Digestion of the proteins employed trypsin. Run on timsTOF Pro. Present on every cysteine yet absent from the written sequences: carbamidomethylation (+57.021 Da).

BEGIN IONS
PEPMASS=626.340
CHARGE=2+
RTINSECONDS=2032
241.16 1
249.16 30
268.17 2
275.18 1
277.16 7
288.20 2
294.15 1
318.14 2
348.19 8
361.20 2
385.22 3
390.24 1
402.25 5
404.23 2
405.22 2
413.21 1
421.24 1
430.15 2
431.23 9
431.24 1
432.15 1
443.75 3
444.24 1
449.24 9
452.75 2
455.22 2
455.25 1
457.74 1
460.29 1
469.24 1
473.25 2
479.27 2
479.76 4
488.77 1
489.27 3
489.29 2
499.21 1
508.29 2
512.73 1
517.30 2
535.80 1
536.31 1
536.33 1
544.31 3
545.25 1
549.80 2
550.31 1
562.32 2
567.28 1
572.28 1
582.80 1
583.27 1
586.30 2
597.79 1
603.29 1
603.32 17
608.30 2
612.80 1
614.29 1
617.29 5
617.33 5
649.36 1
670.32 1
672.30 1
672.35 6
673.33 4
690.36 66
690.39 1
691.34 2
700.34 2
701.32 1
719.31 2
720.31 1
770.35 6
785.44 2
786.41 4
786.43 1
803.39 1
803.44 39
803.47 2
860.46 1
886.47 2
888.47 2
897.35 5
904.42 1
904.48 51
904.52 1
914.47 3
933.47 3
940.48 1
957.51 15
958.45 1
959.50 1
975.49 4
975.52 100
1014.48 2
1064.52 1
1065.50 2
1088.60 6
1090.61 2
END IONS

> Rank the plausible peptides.
YIATLSNSNIR
Reliability: 0.99
Alternative assignments: -

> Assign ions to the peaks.
249.16  a2
277.16  b2
288.20  y2
348.19  b3
385.22  y3-17
402.25  y3
421.24  a4
431.23  b4-18
443.75  y8-18^2
444.24  y8-17^2
449.24  b4
452.75  y8^2
479.76  y9-17^2
489.27  y4
535.80  y10-18^2
544.31  b5-18
562.32  b5
586.30  y5-17
603.32  y5
617.33  precursor-18^2
649.36  b6
672.35  y6-18
673.33  y6-17
690.36  y6
785.44  y7-18
786.41  y7-17
803.44  y7
886.47  y8-18
904.48  y8
957.51  y9-18
975.52  y9
1088.60  y10

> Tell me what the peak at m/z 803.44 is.
The peak at m/z 803.44 comes from y7, that is, the last 7 residues (LSNSNIR), charge 1+.

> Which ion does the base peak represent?
m/z 975.52 represents y9, namely the last 9 residues (ATLSNSNIR), charge 1+.

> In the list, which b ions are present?
b2, b3, b4, b5 and b6.

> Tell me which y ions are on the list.
y2, y3, y4, y5, y6, y7, y8, y9 and y10.